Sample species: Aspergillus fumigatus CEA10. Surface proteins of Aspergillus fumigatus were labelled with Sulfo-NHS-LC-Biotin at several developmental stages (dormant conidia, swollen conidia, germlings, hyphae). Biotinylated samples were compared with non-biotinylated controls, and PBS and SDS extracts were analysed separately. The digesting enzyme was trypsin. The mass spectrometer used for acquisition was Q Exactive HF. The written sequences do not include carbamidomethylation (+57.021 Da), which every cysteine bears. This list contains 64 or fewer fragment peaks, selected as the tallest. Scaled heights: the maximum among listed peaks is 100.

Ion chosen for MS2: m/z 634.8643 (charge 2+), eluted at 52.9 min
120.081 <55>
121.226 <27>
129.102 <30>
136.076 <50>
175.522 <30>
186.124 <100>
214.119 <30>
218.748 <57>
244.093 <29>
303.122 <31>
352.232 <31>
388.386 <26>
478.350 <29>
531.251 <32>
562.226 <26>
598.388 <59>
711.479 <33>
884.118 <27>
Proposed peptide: NVNETIGPALIK (prob. 0.90)
PTMs: none | Molecular formula: C56H97N15O18 | Calculated monoisotopic mass: 1267.7136 Da | Precursor mass error: +0.4 ppm | Backbone bonds with an ion: 3 of 11 | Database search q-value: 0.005 | Species: Aspergillus fumigatus | Residues the ladder does not order: N1-V2, N3-T5, G7-K12
Fragment assignments:
598.388 y6
711.479 y7
214.119 b2
129.102 y1-H2O
186.124 a2